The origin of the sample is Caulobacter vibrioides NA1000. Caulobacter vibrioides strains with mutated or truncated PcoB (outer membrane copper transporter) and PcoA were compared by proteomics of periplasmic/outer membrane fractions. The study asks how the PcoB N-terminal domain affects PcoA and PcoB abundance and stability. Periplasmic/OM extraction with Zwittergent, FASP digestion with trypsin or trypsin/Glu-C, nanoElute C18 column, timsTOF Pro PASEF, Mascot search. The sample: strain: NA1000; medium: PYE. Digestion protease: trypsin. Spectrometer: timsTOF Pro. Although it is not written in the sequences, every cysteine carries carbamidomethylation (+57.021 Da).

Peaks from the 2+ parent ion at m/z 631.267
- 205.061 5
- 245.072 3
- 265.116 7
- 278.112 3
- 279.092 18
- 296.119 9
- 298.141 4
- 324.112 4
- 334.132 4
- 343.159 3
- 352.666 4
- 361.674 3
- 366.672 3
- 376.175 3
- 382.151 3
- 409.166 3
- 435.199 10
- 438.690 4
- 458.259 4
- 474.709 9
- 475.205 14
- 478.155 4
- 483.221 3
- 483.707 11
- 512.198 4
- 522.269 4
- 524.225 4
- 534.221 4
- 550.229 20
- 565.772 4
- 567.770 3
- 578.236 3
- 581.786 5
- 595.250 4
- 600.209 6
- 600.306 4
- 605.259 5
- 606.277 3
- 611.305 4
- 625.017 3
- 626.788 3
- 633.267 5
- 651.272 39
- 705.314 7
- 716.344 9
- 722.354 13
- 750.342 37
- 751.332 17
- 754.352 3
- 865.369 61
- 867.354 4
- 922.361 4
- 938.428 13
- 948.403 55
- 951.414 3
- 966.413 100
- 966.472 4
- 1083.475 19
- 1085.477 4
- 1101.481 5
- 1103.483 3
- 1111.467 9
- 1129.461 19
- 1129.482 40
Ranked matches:
1. RYDDTVDTYN: 99%
Formula: C53H76N14O22
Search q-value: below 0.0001
Source protein: TonB-dependent receptor (CCNA_02910, A0A0H3CBS1)
Protein positions: 290-299
Fragment matches:
- 205.061 5 "unknown"
- 245.072 3 "unknown"
- 265.116 7 "int(TY)"
- 278.112 3 "y(2)-H2O"
- 279.092 18 "unknown"
- 296.119 9 "y(2)"
- 298.141 4 "unknown"
- 324.112 4 "unknown"
- 334.132 4 "unknown"
- 343.159 3 "unknown"
- 352.666 4 "unknown"
- 361.674 3 "unknown"
- 366.672 3 "b(6)-H2O++"
- 376.175 3 "unknown"
- 382.151 3 "unknown"
- 409.166 3 "unknown"
- 435.199 10 "b(3)"
- 438.690 4 "unknown"
- 458.259 4 "unknown"
- 474.709 9 "b(8)-H2O++"
- 475.205 14 "b(8)-NH3++"
- 478.155 4 "unknown"
- 483.221 3 "unknown"
- 483.707 11 "b(8)++"
- 512.198 4 "y(4)"
- 522.269 4 "unknown"
- 524.225 4 "unknown"
- 534.221 4 "unknown"
- 550.229 20 "b(4)"
- 565.772 4 "unknown"
- 567.770 3 "unknown"
- 578.236 3 "unknown"
- 581.786 5 "unknown"
- 595.250 4 "unknown"
- 600.209 6 "unknown"
- 600.306 4 "unknown"
- 605.259 5 "unknown"
- 606.277 3 "unknown"
- 611.305 4 "unknown"
- 625.017 3 "unknown"
- 626.788 3 "unknown"
- 633.267 5 "b(5)-H2O"
- 651.272 39 "b(5)"
- 705.314 7 "unknown"
- 716.344 9 "unknown"
- 722.354 13 "unknown"
- 750.342 37 "b(6)"
- 751.332 17 "unknown"
- 754.352 3 "unknown"
- 865.369 61 "b(7)"
- 867.354 4 "unknown"
- 922.361 4 "unknown"
- 938.428 13 "unknown"
- 948.403 55 "b(8)-H2O"
- 951.414 3 "unknown"
- 966.413 100 "b(8)"
- 966.472 4 "unknown"
- 1083.475 19 "unknown"
- 1085.477 4 "unknown"
- 1101.481 5 "a(9)"
- 1103.483 3 "unknown"
- 1111.467 9 "b(9)-H2O"
- 1129.461 19 "unknown"
- 1129.482 40 "b(9)"